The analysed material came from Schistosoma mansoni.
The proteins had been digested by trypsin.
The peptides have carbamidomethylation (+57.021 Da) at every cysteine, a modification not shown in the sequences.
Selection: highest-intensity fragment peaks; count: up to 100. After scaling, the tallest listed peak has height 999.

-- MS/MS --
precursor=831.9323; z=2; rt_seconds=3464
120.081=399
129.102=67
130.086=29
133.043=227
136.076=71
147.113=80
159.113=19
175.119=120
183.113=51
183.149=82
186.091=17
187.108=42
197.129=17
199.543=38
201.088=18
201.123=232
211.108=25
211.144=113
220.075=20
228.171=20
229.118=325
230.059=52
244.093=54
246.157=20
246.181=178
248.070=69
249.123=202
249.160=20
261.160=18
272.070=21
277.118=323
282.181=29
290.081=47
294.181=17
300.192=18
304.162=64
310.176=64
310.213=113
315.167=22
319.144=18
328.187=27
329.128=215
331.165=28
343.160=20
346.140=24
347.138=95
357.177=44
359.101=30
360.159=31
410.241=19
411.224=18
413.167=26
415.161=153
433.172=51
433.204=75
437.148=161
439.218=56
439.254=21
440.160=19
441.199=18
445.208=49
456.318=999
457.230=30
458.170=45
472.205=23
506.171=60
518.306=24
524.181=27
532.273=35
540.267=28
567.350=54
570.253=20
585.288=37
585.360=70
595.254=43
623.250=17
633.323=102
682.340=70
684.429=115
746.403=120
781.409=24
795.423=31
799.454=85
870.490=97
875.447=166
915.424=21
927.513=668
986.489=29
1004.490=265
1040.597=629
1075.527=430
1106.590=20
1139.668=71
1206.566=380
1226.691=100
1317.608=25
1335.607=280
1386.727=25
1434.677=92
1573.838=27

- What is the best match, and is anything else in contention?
  FECSVLGADVEPIVK [highly likely]

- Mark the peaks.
  120.081: imm F, 129.102: y_1-H2O, 130.086: y_1-NH3, 133.043: imm C(cam), 147.113: y_1, 159.113: internal SV-CO, 183.149: internal PI-CO, 187.108: internal SV, 201.123: internal VE-CO, 211.108: internal VE-H2O, 211.144: internal PI, 220.075: internal CS-CO, 228.171: y_2-H2O, 229.118: internal VE, 230.059: internal CS-H2O, 244.093: internal GAD, 246.181: y_2, 248.070: internal CS, 249.123: a_2, 272.070: internal EC-H2O, 277.118: b_2, 282.181: internal SVL-H2O, 290.081: internal EC, 300.192: internal SVL, 310.213: internal PIV, 329.128: internal CSV-H2O, 343.160: internal GADV, 347.138: internal CSV, 357.177: internal LGAD, 437.148: b_3, 439.254: internal VEPI, 441.199: internal DVEP, 456.318: y_4, 506.171: b_4-H2O, 524.181: b_4, 567.350: y_5-H2O, 585.360: y_5, 595.254: a_5, 623.250: b_5, 684.429: y_6, 799.454: y_7, 870.490: y_8, 927.513: y_9, 1040.597: y_10, 1139.668: y_11, 1226.691: y_12, 1386.727: y_13

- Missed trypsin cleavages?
  Missed cleavages: none.

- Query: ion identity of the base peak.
  What appears at m/z 456.318 is y_4, namely the last 4 residues (PIVK), charge 1+.

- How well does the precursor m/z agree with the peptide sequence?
  Referenced to the computed m/z of 831.9240, the error is +10.0 ppm.

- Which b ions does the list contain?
  b2, b3, b4 and b5.